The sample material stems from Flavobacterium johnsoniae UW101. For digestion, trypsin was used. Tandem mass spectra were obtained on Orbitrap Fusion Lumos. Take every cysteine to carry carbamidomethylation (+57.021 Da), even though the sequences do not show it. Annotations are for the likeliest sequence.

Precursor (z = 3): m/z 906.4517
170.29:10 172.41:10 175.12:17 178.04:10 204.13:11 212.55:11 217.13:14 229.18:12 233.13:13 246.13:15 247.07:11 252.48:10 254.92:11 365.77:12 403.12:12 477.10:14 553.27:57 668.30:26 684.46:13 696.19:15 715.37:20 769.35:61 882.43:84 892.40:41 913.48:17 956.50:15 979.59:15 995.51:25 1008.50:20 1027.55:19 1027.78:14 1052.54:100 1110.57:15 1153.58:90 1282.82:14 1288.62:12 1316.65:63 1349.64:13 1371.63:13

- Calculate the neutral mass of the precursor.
  Result 2716.333 Da; calc: (m/z − 1.00728) × 3.

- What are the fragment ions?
  y1 (175.12), y5 (553.27), y6 (668.30), y7 (769.35), y8 (882.43), y9 (995.51), y10 (1052.54), y11 (1153.58), y12 (1316.65), y13²⁺ (715.37), b8 (956.50), b9 (1027.55), b11 (1288.62), b10-H2O (1110.57)

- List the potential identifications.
  1. KEDIDKNIATCIYTGILTDSGSFR (99%)

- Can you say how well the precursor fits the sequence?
  The expected m/z is 906.4532, making the error -1.7 ppm.